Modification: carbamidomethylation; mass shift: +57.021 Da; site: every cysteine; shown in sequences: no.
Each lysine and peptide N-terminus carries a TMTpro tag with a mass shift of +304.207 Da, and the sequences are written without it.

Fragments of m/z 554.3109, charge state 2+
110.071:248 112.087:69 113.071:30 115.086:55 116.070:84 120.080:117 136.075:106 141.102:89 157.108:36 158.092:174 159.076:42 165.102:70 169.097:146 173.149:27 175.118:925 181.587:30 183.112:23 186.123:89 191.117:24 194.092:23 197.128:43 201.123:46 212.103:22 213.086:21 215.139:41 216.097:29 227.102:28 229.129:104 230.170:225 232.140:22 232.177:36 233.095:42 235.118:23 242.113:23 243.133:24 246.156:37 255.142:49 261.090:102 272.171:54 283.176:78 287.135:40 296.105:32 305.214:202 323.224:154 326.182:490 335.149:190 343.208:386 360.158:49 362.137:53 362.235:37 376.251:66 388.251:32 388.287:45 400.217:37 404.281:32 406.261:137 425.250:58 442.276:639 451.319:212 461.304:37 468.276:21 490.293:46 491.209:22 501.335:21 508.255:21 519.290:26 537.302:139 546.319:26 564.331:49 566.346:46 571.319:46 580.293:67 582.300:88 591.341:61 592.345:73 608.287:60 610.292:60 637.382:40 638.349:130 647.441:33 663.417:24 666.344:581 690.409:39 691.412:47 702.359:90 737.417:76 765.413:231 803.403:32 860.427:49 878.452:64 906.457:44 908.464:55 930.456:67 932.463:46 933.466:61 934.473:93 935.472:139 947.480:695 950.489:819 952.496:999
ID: TMEVPAR, probability 99%
Modified residues: only the fixed ones; Precursor error: -0.6 ppm; Share of listed intensity explained: 39%; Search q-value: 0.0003; Source protein: Villin-like protein (Vill, Q91YD6); Residues: 523-529; Order not fixed by the main ion series: none
Assigned peaks: {"112.087": "imm(R-NH3)", "157.108": "y1-H2O", "158.092": "y1-NH3", "175.118": "y1", "229.129": "y2-NH3", "246.156": "y2", "305.214": "whole tag", "326.182": "y3-NH3", "343.208": "y3", "360.158": "MEV internal", "406.261": "b1", "425.250": "y4-NH3", "442.276": "y4", "519.290": "b2-H2O", "537.302": "b2", "571.319": "y5", "638.349": "a3", "666.344": "b3", "702.359": "y6", "737.417": "a4", "765.413": "b4"}

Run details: This one is from Mus musculus. Sample details: material: chondrocytes; extract: total protein (unenriched); fraction: 10. Peptides were produced with trypsin as the protease. Instrument used: Orbitrap Fusion Lumos.